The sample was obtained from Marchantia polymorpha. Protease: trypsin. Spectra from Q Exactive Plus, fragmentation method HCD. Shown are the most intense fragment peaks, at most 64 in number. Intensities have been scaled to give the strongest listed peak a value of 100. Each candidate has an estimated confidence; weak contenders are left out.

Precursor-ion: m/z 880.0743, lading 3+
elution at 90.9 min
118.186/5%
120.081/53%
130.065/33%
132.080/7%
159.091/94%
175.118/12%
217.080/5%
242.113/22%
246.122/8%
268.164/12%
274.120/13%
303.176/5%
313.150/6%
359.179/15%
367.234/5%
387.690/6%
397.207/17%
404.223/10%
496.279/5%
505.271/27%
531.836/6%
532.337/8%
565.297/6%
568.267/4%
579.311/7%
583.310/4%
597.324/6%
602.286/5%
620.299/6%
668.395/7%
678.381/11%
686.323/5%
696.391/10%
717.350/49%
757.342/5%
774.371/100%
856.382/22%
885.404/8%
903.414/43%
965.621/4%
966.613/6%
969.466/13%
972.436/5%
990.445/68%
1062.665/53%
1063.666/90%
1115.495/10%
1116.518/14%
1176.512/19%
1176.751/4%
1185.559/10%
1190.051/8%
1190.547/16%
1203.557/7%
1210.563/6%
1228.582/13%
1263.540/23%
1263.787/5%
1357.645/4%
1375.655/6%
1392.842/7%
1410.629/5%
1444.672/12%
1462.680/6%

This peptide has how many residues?
It contains 25 residues.

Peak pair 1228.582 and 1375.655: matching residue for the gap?
Difference 147.073, in line with phenylalanine (F) (residue mass 147.068).

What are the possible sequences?
GTTPPGGPSTFDLFSWSEGPDTTQR
Chance of being right: 99%
Close rivals: n/a

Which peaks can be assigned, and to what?
175.12,y_1
303.18,y_2
404.22,y_3
505.27,y_4
620.30,y_5
717.35,y_6
359.18,y_6++
774.37,y_7
387.69,y_7++
903.41,y_8
990.45,y_9
1410.63,y_12
1190.05,y_22++
568.27,b_7
1115.50,b_12
1228.58,b_13
1375.66,b_14
1462.68,b_15
602.29,y_5-H2O
757.34,y_7-NH3
885.40,y_8-H2O
972.44,y_9-H2O
242.11,b_3-H2O
1210.56,b_13-H2O
1357.65,b_14-H2O
1444.67,b_15-H2O
217.08,int. SE
246.12,int. SW-CO
274.12,int. SW
397.21,int. TTPP
120.08,imm. F
159.09,imm. W
1190.55,y_22++ isotope
Looks chimeric with: VPAVESLPPLPTAVLVR (2+), giving b_3 268.16, b_4 367.23, b_6 583.31, b_7 696.39, y_10 1062.67